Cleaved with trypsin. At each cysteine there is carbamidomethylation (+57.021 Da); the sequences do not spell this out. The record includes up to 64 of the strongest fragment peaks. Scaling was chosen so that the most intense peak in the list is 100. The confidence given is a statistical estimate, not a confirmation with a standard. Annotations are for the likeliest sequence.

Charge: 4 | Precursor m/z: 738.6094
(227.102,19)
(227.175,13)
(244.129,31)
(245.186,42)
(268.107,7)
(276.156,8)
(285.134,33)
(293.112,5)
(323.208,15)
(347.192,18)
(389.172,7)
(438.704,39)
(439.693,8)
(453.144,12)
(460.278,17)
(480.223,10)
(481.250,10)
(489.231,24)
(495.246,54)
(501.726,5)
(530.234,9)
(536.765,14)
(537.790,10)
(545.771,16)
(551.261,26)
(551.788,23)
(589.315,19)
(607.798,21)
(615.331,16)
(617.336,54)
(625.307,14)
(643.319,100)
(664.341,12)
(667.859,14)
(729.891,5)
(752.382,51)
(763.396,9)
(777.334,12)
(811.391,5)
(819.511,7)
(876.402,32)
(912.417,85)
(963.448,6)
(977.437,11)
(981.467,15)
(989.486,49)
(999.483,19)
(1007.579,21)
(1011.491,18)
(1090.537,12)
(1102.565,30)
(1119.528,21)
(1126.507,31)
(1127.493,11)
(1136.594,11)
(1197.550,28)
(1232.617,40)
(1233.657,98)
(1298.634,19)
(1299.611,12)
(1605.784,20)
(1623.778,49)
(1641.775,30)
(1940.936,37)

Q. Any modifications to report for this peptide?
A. The answer is no.

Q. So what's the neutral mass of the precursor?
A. 2950.408 Da, where the mass equals 4 times (m/z − 1.00728).

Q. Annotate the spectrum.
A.
y(2)+ +EK 276.16
y(3)+ +A 347.19
y(4)+ +L 460.28
y(5)+ +E 589.32
y(6)+ +Y 752.38
y(7)+ +C 912.42
y(8)+ +V 1011.49
y(9)+ +D 1126.51
y(10)+ +A 1197.55
b(2)+ +FH 285.13
b(5)+ +STG 530.23
b(6)+ +L 643.32
b(15)+ 1641.78
b(18)+ +LAD 1940.94
b(6)-H2O+ 625.31
b(15)-H2O+ 1623.78
internal PPK 323.21
internal CYE 453.14

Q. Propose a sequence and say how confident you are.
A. FHSTGLPPKPEFDTSLADVCYELAEK [secure, 99%]

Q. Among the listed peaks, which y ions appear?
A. y2, y3, y4, y5, y6, y7, y8, y9 and y10.

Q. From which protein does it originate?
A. Leukotriene A(4) hydrolase (SMACR_06601, A0A8S9A0U2), residues 509 to 534.

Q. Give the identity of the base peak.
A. The identity of the m/z 643.319 peak is b(6)+: the first 6 residues (FHSTGL), charge 1+.

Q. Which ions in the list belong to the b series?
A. b2, b5, b6, b15 and b18.